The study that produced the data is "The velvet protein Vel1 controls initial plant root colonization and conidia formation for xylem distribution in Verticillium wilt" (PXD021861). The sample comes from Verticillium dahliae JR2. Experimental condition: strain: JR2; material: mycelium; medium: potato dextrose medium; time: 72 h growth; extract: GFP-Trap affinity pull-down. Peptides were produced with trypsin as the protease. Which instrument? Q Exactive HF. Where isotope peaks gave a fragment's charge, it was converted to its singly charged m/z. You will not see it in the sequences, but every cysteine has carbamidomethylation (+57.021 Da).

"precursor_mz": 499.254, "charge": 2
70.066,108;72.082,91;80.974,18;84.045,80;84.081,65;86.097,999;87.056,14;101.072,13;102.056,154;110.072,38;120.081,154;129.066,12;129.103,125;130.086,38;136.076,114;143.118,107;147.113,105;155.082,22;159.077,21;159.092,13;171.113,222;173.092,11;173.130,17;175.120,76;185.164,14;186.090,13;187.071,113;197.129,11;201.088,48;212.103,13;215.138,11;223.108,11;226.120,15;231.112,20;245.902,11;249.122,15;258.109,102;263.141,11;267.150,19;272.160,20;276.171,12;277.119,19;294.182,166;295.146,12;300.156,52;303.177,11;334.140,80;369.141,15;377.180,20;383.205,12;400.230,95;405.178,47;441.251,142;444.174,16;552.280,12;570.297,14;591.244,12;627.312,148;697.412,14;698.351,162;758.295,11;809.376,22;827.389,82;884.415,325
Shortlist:
  LGEAGEFFK (confidence 99%)
Calculated monoisotopic mass: 996.4916 Da
Share of listed intensity explained: 81%
Bond coverage: 8 of 8
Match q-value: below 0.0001
Observed mass: 996.493 Da
Annotation:
E-H2O immonium: 84.045
K-NH3 immonium: 84.081
L/I immonium: 86.097
AG-CO internal: 101.072
E immonium: 102.056
F immonium: 120.081
AG internal: 129.066
y1-H2O: 129.103
y1-NH3: 130.086
a2: 143.118
y1: 147.113
GE-CO internal: 159.077
b2: 171.113
EA-CO internal: 173.092
GE internal: 187.071
EA internal: 201.088
EF-CO internal: 249.122
GEA internal: 258.109
FF-CO internal: 267.150
a3: 272.160
y2-H2O: 276.171
EF internal: 277.119
y2: 294.182
FF internal: 295.146
b3: 300.156
GEF internal: 334.140
AGEF internal: 405.178
y3: 441.251
y4-H2O: 552.280
y4: 570.297
y5: 627.312
y6: 698.351
y7-H2O: 809.376
y7: 827.389
y8: 884.415